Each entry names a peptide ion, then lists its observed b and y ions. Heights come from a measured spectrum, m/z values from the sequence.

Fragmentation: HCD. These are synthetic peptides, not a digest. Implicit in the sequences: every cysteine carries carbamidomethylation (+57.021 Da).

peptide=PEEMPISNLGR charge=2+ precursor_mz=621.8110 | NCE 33
175.119	7	y1
227.103	38	b2
232.140	2	y2
345.224	4	y3
356.145	65	b3
378.722	6	y7²⁺
459.267	3	y4
487.186	13	b4
546.299	11	y5
659.383	6	y6
756.436	100	y7
887.477	21	y8
1016.519	31	y9
1145.562	15	y10

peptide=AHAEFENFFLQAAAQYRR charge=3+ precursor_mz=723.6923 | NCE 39
175.119	31	y1
209.103	100	b2
280.140	23	b3
331.220	1	y2
409.183	9	b4
418.230	2	y7²⁺
482.260	4	y8²⁺
494.283	2	y3
538.802	3	y9²⁺
556.251	3	b5
612.336	7	y10²⁺
685.294	4	b6
685.870	5	y11²⁺
693.379	3	y5
742.891	16	y12²⁺
764.416	4	y6
799.337	5	b7
807.413	10	y13²⁺
835.453	7	y7
880.947	19	y14²⁺
945.468	20	y15²⁺
963.512	6	y8
980.987	40	y16²⁺
1076.596	3	y9
1093.474	2	b9
1223.664	3	y10

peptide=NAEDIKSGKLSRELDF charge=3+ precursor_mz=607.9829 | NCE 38
166.086	96	y1
186.087	41	b2
281.113	21	y2
315.130	13	b3
430.157	9	b4
576.306	22	y10²⁺
640.354	61	y11²⁺
696.896	31	y12²⁺
754.409	24	y13²⁺
766.373	68	y6
818.931	15	y14²⁺
854.449	14	y15²⁺
879.457	63	y7
1007.552	12	y8
1064.573	45	y9
1151.605	100	y10
1279.700	20	y11

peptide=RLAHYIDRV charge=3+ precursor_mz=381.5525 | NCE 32
118.086	2	y1
239.648	23	b4²⁺
270.192	11	b2
274.187	27	y2
321.180	4	b5²⁺
341.230	100	b3
389.214	27	y3
401.714	4	y6²⁺
435.235	2	b7²⁺
478.288	79	b4
502.298	65	y4
641.352	4	b5
665.362	49	y5
802.421	2	y6
873.458	1	y7

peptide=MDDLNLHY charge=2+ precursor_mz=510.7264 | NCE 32
182.081	5	y1
247.075	28	b2
319.140	100	y2
362.102	26	b3
432.224	17	y3
475.186	1	b4
546.267	19	y4
589.229	2	b5
659.351	18	y5
774.378	30	y6
889.405	52	y7

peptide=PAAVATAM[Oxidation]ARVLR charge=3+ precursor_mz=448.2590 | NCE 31
169.097	50	b2
175.119	19	y1
240.134	36	b3
288.203	2	y2
339.203	5	b4
387.271	2	y3
410.240	2	b5
416.745	3	y7²⁺
467.269	15	y8²⁺
502.787	53	y9²⁺
528.287	2	b11²⁺
552.321	34	y10²⁺
587.840	100	y11²⁺
623.358	90	y12²⁺

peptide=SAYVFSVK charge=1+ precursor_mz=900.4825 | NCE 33
147.113	18	y1
159.076	3	b2
246.181	12	y2
322.140	100	b3
333.213	32	y3
421.208	33	b4
480.282	41	y4
568.277	7	b5
579.350	13	y5
655.309	6	b6
742.413	4	y6

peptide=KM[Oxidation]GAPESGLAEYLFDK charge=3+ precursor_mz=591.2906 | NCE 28
147.113	9	y1
251.128	9	b5²⁺
262.140	20	y2
276.138	1	b2
315.649	8	b6²⁺
333.159	1	b3
343.181	1	y5²⁺
359.165	6	b7²⁺
387.676	14	b8²⁺
404.196	36	b4
409.208	42	y3
443.221	8	y7²⁺
444.218	27	b9²⁺
479.737	11	b10²⁺
499.763	5	y8²⁺
501.249	3	b5
522.292	24	y4
528.274	4	y9²⁺
544.258	7	b11²⁺
571.790	2	y10²⁺
625.790	3	b12²⁺
630.292	24	b6
682.332	1	b13²⁺
684.838	2	y12²⁺
685.356	58	y5
717.324	9	b7
774.345	91	b8
814.398	66	y6
885.435	100	y7
887.429	24	b9
958.466	4	b10
998.519	8	y8
1055.541	8	y9
1087.509	4	b11
1142.573	5	y10
1250.572	1	b12

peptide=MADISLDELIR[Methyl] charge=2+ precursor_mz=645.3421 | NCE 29
189.135	6	y1
203.085	13	b2
302.219	2	y2
318.112	56	b3
415.303	2	y3
431.196	3	b4
518.228	2	b5
544.345	8	y4
659.372	24	y5
772.456	25	y6
859.488	100	y7
972.572	19	y8
1087.599	39	y9
1158.636	18	y10

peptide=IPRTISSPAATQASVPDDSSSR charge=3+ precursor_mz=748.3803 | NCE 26
382.164	14	y7²⁺
431.699	2	y8²⁺
436.215	3	y4
462.269	5	b9²⁺
497.788	7	b10²⁺
548.311	6	b11²⁺
551.242	4	y5
574.763	2	y11²⁺
581.377	1	b5
612.341	11	b12²⁺
647.859	19	b13²⁺
668.409	2	b6
691.375	4	b14²⁺
740.910	4	b15²⁺
755.441	6	b7
763.322	100	y7
862.390	9	y8
923.531	7	b9
949.422	32	y9
994.568	13	b10
1020.459	21	y10
1095.616	6	b11
1148.518	5	y11
1223.674	2	b12
1249.566	2	y12
1294.711	1	b13
1480.812	4	b15

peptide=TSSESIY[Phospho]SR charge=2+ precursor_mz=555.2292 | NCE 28
175.119	3	y1
189.087	37	b2
262.151	5	y2
276.119	3	b3
309.636	2	y4²⁺
353.152	5	y5²⁺
405.162	4	b4
417.673	1	y6²⁺
461.189	5	y7²⁺
492.194	2	b5
504.705	3	y8²⁺
505.181	37	y3
618.265	31	y4
705.297	100	y5
834.339	22	y6
921.371	80	y7
1008.403	9	y8

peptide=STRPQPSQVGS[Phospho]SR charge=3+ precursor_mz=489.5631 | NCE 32
175.119	12	y1
189.087	5	b2
262.151	11	y2
285.653	16	b5²⁺
334.180	6	b6²⁺
345.188	17	b3
377.696	9	b7²⁺
442.241	5	b4
486.171	9	y4
570.299	100	b5
585.239	15	y5
754.384	20	b7
882.443	24	b8
897.383	6	y8